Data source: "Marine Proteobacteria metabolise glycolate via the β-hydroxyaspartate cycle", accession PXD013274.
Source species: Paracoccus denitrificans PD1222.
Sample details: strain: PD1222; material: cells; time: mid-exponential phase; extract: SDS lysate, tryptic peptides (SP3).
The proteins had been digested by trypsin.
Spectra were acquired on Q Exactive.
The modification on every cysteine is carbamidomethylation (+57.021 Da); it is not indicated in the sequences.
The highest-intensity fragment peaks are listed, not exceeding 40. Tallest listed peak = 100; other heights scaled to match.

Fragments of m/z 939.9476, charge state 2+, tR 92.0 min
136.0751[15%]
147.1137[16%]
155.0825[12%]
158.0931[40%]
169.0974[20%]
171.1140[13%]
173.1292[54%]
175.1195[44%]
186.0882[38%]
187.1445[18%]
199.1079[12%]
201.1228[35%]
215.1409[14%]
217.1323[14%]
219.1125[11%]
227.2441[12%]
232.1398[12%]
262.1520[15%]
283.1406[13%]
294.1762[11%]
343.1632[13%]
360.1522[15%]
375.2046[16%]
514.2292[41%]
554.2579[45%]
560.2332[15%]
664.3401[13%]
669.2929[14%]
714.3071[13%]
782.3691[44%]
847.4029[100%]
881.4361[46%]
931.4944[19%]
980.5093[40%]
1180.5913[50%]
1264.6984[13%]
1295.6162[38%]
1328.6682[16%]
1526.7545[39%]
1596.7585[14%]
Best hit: NAPGPFDAEVVLDYESR, probability 99%
Calculated mass: 1877.8796 Da; Precursor mass error: +0.6 ppm; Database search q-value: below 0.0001; Source protein: Urease accessory protein UreE (ureE, A1B1B8); Position in protein: 11-27; Taxon: Paracoccus denitrificans
Labelled peaks:
* 136.08 = imm. Y
* 155.08 = PG internal
* 158.09 = a2+
* 169.10 = AP internal
* 175.12 = y1+
* 186.09 = b2+
* 262.15 = y2+
* 283.14 = b3+
* 514.23 = PGPFD internal
* 554.26 = y4+
* 560.23 = PFDAE internal
* 669.29 = y5+
* 782.37 = y6+
* 847.40 = y15++
* 881.44 = y7+
* 980.51 = y8+
* 1180.59 = y10+
* 1295.62 = y11+
* 1596.76 = y14+